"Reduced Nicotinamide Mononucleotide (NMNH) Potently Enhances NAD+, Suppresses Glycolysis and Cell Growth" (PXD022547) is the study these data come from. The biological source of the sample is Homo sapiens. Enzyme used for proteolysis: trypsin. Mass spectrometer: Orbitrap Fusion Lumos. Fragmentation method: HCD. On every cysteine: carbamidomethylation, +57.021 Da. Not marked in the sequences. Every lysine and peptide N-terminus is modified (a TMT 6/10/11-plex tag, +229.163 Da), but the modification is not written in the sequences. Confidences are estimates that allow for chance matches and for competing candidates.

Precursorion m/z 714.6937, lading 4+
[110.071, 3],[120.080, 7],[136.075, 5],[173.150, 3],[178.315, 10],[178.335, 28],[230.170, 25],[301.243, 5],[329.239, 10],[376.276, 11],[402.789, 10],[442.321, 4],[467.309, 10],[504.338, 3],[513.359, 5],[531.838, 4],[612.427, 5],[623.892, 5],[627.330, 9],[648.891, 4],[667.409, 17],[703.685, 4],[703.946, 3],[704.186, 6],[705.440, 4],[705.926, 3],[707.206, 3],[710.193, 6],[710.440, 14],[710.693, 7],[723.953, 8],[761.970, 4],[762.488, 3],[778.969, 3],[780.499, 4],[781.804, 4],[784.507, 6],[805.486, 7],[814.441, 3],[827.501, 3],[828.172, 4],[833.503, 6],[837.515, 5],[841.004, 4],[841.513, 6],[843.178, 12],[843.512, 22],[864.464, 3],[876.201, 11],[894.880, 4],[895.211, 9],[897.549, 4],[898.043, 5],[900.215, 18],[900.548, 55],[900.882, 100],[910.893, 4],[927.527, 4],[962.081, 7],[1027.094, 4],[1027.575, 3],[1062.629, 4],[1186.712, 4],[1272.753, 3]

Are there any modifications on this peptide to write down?
The answer is no.

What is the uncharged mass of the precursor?
Computed: 2854.746 Da. Method: (m/z − 1.00728) × 4.

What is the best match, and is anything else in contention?
VLAVTAIRENLISALEEAKK (near certain, 99%)

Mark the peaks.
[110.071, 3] n/a,[120.080, 7] n/a,[136.075, 5] n/a,[173.150, 3] n/a,[178.315, 10] n/a,[178.335, 28] n/a,[230.170, 25] tag ion,[301.243, 5] a1,[329.239, 10] b1,[376.276, 11] y1,[402.789, 10] y3++,[442.321, 4] b2,[467.309, 10] y4++,[504.338, 3] n/a,[513.359, 5] b3,[531.838, 4] y5++,[612.427, 5] b4,[623.892, 5] y7++,[627.330, 9] n/a,[648.891, 4] b10++,[667.409, 17] y8++,[703.685, 4] n/a,[703.946, 3] n/a,[704.186, 6] n/a,[705.440, 4] b11++,[705.926, 3] n/a,[707.206, 3] n/a,[710.193, 6] precursor-H2O++++,[710.440, 14] precursor-NH3++++,[710.693, 7] precursor-NH3++++ M+1,[723.953, 8] y9++,[761.970, 4] b12++,[762.488, 3] n/a,[778.969, 3] n/a,[780.499, 4] y10++,[781.804, 4] y17+++,[784.507, 6] b6,[805.486, 7] b13++,[814.441, 3] n/a,[827.501, 3] b19+++,[828.172, 4] n/a,[833.503, 6] n/a,[837.515, 5] y11++,[841.004, 4] b14++,[841.513, 6] b14++ M+1,[843.178, 12] y19+++,[843.512, 22] y19+++ M+1,[864.464, 3] n/a,[876.201, 11] n/a,[894.880, 4] n/a,[895.211, 9] n/a,[897.549, 4] b15++,[898.043, 5] b15++ M+1,[900.215, 18] n/a,[900.548, 55] n/a,[900.882, 100] n/a,[910.893, 4] n/a,[927.527, 4] n/a,[962.081, 7] b16++,[1027.094, 4] n/a,[1027.575, 3] n/a,[1062.629, 4] n/a,[1186.712, 4] n/a,[1272.753, 3] n/a

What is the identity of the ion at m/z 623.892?
That peak, m/z 623.892, is y7++: the last 7 residues (ALEEAKK), charge 2+.

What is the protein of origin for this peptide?
Trifunctional purine biosynthetic protein adenosine-3 (GART, P22102), residues 386 to 405.